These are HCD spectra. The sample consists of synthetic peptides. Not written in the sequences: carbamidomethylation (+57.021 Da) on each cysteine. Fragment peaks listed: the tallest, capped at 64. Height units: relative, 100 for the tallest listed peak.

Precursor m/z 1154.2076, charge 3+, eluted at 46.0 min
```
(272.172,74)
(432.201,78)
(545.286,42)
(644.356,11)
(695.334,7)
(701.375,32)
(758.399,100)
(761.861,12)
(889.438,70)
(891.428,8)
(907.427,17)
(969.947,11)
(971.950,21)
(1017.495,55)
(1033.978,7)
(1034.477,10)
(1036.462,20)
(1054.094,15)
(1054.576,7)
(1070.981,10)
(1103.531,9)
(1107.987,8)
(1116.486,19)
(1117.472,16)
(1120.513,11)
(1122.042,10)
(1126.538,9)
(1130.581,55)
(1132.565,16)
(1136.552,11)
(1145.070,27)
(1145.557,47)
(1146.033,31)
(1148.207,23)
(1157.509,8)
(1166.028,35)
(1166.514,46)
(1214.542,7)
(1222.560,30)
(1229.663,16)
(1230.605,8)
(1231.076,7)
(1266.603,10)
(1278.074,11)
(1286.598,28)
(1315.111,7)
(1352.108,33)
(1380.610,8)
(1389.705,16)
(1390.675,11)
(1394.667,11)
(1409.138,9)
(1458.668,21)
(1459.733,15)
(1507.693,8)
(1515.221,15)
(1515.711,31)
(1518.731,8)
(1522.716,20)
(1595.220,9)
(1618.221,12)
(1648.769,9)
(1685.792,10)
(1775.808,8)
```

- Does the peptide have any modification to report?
  None.

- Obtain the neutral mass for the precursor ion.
  3459.601 Da, from (m/z − 1.00728) × 3.

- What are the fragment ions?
  272.172 y2 +PR
432.201 y3 +C
545.286 y4 +L
644.356 y5 +V
701.375 y6 +G
758.399 y7 +G
889.438 y8 +M
1017.495 y9 +Q
1130.581 y10 +L
1229.663 y11 +V
695.334 y12 2+ +C
1518.731 y13 +E
1775.808 y16 +GAE
969.947 y17 2+ +Y
1033.978 y18 2+ +Q
1103.531 b9
1266.603 b10 +Y
1394.667 b11 +Q
1522.716 b12 +Q
761.861 b12 2+
1685.792 b13 +Y
907.427 b15 2+ +GA
971.950 b16 2+ +E
1036.462 b17 2+ +E
1116.486 b18 2+ +C
1166.028 b19 2+ +V
1222.560 b20 2+ +L
1286.598 b21 2+ +Q
1352.108 b22 2+ +M
1380.610 b23 2+ +G
1409.138 b24 2+ +G
1458.668 b25 2+ +V
1515.221 b26 2+ +L
1595.220 b27 2+ +C
1107.987 b18-NH3 2+
1157.509 b19-NH3 2+
1278.074 b21-NH3 2+
1148.207 precursor-H2O 3+
1034.477 y18 2+ isotope
1515.711 b26 2+ isotope

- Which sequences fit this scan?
  ILGEEQYNRYQQYGAEECVLQMGGVLCPR
How sure: 99%
Other possibilities: none

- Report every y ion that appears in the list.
  y2, y3, y4, y5, y6, y7, y8, y9, y10, y11, y12, y13, y16, y17 and y18.

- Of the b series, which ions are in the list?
  b9, b10, b11, b12, b13, b15, b16, b17, b18, b19, b20, b21, b22, b23, b24, b25, b26 and b27.

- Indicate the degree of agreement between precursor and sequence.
  The mass error is 0.0 ppm, as the calculated m/z is 1154.2076.

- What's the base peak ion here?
  The signal at m/z 758.399 is annotated y7: the last 7 residues (GGVLCPR), charge 1+.